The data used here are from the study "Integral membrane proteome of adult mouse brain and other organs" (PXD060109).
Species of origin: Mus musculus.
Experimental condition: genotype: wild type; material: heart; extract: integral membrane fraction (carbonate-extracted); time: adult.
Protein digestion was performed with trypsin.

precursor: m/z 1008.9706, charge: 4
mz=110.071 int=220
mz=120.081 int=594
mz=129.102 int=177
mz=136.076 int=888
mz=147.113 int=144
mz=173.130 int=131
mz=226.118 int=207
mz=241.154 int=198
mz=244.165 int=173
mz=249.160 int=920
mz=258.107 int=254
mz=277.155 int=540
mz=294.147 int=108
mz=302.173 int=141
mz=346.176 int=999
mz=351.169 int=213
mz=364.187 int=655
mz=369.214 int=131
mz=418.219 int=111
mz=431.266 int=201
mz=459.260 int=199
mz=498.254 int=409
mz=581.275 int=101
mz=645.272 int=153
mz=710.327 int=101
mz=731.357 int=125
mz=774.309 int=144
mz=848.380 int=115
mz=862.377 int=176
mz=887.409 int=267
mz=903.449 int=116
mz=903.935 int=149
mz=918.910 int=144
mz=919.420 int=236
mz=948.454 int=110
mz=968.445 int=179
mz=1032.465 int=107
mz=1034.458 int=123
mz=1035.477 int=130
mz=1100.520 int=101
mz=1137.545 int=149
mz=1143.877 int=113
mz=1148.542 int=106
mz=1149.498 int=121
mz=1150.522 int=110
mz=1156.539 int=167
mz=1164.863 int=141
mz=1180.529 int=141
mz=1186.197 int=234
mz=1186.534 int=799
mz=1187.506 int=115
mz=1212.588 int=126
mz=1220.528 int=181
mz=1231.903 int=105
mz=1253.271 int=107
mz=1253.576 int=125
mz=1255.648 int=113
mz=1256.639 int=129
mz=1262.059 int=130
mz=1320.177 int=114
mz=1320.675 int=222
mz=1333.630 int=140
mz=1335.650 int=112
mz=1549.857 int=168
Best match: IYSIPQEVM[+15.9949]HGTGEELFDHIVQC[+57.0215]IADFLEYMGM[+15.9949]K
Match confidence: high, 90%
Mods: oxidation on M9, carbamidomethylation on C23 and oxidation on M33
Matched intensity: 63%
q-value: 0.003
Measured neutral mass: 4031.853 Da
Order not shown by the fragments: I1-Y2, P5-H19, I20-C23, Y30-M31
Assigned peaks:
147.113  y1 +K
294.147  y2 +M[+15.9949]
351.169  y3 +G
645.272  y5 +YM
774.309  y6 +E
887.409  y7 +L
1034.458  y8 +F
1149.498  y9 +D
1220.528  y10 +A
1333.630  y11 +I
1186.197  y30 3+
277.155  b2 +IY
364.187  b3 +S
1100.520  b19 2+
129.102  y1-H2O
581.275  y5-CH4SO
1156.539  y10-CH4SO
346.176  b3-H2O
459.260  b4-H2O
1253.576  b11-H2O
1148.542  b20-NH3 2+
249.160  a2
226.118  int PQ
258.107  int QE
110.071  imm H
120.081  imm F
136.076  imm Y
1186.534  y30 3+ 13C